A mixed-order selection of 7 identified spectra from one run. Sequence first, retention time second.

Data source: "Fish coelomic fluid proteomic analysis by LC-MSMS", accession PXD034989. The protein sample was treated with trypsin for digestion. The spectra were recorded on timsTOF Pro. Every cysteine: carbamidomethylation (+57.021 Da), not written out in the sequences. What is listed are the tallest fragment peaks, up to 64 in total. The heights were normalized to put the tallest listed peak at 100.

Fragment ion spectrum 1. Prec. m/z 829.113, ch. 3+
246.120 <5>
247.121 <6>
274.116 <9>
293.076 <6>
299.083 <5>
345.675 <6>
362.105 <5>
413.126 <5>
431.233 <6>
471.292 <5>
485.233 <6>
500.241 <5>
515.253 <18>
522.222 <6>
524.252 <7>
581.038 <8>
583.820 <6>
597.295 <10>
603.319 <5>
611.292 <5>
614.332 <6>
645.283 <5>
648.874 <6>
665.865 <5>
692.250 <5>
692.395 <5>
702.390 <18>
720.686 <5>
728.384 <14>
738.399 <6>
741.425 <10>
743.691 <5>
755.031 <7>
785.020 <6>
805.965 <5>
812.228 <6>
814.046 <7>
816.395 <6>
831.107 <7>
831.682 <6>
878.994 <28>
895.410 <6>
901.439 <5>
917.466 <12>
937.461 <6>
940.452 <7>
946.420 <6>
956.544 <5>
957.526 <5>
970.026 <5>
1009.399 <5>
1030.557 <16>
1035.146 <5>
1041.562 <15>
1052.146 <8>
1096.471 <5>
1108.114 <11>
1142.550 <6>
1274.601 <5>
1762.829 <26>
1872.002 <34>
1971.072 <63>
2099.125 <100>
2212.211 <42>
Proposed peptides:
- SWIQVDFQRPVVISQVATQGAR | 0.99
Ion assignments:
y4 431.23
y6 +AT 603.32
y7 +V 702.39
y9 +SQ 917.47
y10 +I 1030.56
y14(2+) 741.43
y16(2+) +FQ 878.99
y17 +D 1872.00
y18 +V 1971.07
y19 +Q 2099.13
y20 +I 2212.21
b2 +SW 274.12
b4 +IQ 515.25
b5 +V 614.33
b12(2+) 728.38
y19-NH3(2+) 1041.56
b5-NH3 597.30
a2 246.12
Retention time: 77.4 min

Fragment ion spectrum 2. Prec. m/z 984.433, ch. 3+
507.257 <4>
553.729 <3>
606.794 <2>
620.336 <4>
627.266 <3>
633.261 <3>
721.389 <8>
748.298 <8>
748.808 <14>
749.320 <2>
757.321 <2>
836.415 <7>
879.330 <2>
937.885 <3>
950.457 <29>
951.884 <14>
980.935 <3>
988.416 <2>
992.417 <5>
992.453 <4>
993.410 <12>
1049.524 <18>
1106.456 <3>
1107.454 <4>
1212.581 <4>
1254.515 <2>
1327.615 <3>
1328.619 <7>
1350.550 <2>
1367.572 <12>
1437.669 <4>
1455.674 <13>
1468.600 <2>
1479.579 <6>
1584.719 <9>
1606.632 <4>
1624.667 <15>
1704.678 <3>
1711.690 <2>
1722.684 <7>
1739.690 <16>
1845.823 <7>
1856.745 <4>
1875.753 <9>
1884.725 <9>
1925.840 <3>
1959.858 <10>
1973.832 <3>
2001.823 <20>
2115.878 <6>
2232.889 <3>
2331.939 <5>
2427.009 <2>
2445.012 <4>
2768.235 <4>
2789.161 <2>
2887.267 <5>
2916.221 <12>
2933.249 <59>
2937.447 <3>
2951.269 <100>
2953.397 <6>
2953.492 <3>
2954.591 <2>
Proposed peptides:
- AKENCM[Oxidation]EINFNEQDYVNDTICSLK | 0.99
Ion assignments:
y4 507.26
y5 +I 620.34
y6 +T 721.39
y7 +D 836.42
y8 +N 950.46
y9 +V 1049.52
y10 +Y 1212.58
y10(2+) 606.79
y11 +D 1327.62
y12 +Q 1455.67
y13 +E 1584.72
y15 +FN 1845.82
y16 +N 1959.86
b7 879.33
b8 +I 992.42
b9 +N 1106.46
b9(2+) 553.73
b10(2+) +F 627.27
b11 +N 1367.57
b12(2+) +E 748.81
b13 +Q 1624.67
b14 +D 1739.69
b15(2+) +Y 951.88
b16 +V 2001.82
b17 +N 2115.88
b19 +DT 2331.94
b20 +I 2445.01
y12-H2O 1437.67
b11-NH3 1350.55
b12-NH3 1479.58
b20-H2O 2427.01
a14 1711.69
a16 1973.83
parent 2951.27
Retention time: 70.8 min

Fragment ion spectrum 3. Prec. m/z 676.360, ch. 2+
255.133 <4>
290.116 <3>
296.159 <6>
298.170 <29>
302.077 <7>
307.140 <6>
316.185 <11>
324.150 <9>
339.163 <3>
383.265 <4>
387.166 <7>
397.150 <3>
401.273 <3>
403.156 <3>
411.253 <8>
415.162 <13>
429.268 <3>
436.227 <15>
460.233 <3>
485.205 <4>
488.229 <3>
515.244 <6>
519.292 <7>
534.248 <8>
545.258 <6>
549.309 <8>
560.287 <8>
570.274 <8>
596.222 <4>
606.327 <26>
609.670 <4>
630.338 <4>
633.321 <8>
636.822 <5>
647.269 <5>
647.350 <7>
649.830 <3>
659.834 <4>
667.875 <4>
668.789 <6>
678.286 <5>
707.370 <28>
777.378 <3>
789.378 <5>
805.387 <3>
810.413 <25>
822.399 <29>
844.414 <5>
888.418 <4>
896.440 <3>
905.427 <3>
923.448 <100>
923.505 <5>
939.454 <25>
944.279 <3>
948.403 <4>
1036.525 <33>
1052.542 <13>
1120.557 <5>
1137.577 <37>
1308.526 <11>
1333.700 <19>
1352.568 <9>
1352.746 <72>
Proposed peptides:
- TLTITDTGIGMTK | 0.90
- TLTLTDTGIGMTK | 0.10
Ion assignments (first sequence):
y4 436.23
y5 +I 549.31
y6 +G 606.33
y7 +T 707.37
y8 +D 822.40
y9 +T 923.45
y10 +I 1036.53
y11 +T 1137.58
b3 +TLT 316.19
b4 +I 429.27
y9-H2O 905.43
y11-NH3 1120.56
y11-H2O(2+) 560.29
b4-H2O 411.25
a4 401.27
int GMT 290.12
Retention time: 56.8 min

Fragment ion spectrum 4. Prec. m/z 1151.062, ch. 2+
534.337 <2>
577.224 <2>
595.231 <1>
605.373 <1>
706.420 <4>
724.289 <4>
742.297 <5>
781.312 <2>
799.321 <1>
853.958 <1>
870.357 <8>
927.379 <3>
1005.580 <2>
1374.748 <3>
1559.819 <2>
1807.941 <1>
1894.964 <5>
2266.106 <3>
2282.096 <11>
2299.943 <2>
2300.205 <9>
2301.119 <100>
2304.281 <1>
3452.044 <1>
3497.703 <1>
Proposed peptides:
- DGAYSTFGAGPGNTWLTAFVLR | 0.99
Ion assignments:
y4 534.34
y5 +A 605.37
y6 +T 706.42
y8 +WL 1005.58
y12 1374.75
y15 +GAG 1559.82
y17 +TF 1807.94
y18 +S 1894.96
b6 595.23
b7 +F 742.30
b8 +G 799.32
b9 +A 870.36
b10 +G 927.38
b6-H2O 577.22
b7-H2O 724.29
b8-H2O 781.31
parent 2301.12
Retention time: 98.6 min

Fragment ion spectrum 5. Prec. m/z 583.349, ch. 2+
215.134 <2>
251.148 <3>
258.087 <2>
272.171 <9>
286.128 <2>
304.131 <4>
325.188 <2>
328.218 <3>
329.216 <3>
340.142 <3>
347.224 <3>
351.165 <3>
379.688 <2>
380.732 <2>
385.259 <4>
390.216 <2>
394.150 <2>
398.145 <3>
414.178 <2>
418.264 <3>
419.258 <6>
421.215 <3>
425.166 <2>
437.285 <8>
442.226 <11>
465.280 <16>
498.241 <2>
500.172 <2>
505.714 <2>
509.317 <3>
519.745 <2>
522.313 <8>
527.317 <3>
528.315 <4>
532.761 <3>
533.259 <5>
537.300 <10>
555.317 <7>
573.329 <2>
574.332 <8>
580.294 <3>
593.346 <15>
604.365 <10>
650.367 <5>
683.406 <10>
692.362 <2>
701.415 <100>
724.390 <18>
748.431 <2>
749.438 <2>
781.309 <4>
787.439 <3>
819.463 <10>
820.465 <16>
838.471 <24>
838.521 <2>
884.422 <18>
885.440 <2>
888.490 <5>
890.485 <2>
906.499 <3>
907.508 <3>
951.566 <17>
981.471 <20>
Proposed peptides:
- TILHPSVASLK | 0.99
Ion assignments:
y3 +SLK 347.22
y4 +A 418.26
y6 +SV 604.37
y7 +P 701.42
y8 +H 838.47
y9 +L 951.57
b2 +TI 215.13
b3 +L 328.22
b4 +H 465.28
b6(2+) +PS 325.19
b7 +V 748.43
b8 +A 819.46
b9 +S 906.50
y3-H2O 329.22
y7-H2O 683.41
y8-H2O 820.47
b9-H2O 888.49
a4 437.29
parent-H2O(2+) 574.33
int LH 251.15
int HPSV 421.22
int PSVAS 442.23
b9 iso1 907.51
Retention time: 30.2 min

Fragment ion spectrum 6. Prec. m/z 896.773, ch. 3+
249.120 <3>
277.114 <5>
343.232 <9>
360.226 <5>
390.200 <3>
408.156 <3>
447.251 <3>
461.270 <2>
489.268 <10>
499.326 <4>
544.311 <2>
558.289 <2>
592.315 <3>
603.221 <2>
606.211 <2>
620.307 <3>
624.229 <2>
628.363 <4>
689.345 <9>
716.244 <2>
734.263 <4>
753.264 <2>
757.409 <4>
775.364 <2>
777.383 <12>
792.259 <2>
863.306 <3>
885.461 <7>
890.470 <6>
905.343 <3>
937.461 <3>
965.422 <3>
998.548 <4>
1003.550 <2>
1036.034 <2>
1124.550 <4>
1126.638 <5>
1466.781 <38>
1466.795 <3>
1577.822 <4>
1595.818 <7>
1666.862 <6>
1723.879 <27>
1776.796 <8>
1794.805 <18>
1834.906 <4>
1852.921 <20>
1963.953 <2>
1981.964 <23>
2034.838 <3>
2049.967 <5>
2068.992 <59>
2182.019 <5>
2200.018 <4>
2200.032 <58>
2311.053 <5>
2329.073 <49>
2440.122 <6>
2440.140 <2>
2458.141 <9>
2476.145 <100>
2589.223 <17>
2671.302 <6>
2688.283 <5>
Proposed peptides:
- VLFEMSEEGAEPQDKIQEEGVPVK | 0.99
Ion assignments:
y3 +PVK 343.23
y5 +GV 499.33
y6 +E 628.36
y7 +E 757.41
y8 +Q 885.46
y9 +I 998.55
y10 +K 1126.64
y13 +PQD 1466.78
y14 +E 1595.82
y15 +A 1666.86
y16 +G 1723.88
y17 +E 1852.92
y18 +E 1981.96
y19 +S 2068.99
y20 +M 2200.03
y21 +E 2329.07
y22 +F 2476.15
y23 +L 2589.22
b3 +VLF 360.23
b4 +E 489.27
b5 +M 620.31
b8 +SEE 965.42
y14-H2O 1577.82
y17-H2O 1834.91
y18-H2O 1963.95
y20-H2O 2182.02
y21-H2O 2311.05
y22-H2O 2458.14
a4 461.27
a5 592.32
parent 2688.28
int FE-CO 249.12
int FE 277.11
int LFE 390.20
int FEM 408.16
Retention time: 65.9 min

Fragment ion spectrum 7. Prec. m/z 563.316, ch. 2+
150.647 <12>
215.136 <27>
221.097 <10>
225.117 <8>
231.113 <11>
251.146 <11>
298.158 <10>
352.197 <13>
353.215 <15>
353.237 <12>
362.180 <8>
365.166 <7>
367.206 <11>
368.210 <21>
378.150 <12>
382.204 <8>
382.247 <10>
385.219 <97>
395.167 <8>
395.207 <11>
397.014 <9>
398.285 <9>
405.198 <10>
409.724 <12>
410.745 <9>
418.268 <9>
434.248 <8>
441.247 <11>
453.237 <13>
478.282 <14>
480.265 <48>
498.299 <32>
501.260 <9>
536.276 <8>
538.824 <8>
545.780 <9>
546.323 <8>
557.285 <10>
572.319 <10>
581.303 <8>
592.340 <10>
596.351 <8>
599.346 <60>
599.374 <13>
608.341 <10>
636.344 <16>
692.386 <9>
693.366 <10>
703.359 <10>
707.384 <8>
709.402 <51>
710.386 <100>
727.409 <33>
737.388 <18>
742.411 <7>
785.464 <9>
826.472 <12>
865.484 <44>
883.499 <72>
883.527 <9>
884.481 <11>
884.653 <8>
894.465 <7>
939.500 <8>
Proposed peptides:
- ELGVQTLHTK | 0.99
Ion assignments:
y3 +HTK 385.22
y4 +L 498.30
y5 +T 599.35
y6 +Q 727.41
y7 +V 826.47
y8 +G 883.50
y3-H2O 367.21
y6-H2O 709.40
y6-NH3 710.39
y8-H2O 865.48
a2 215.14
int TLH 352.20
Retention time: 21.8 min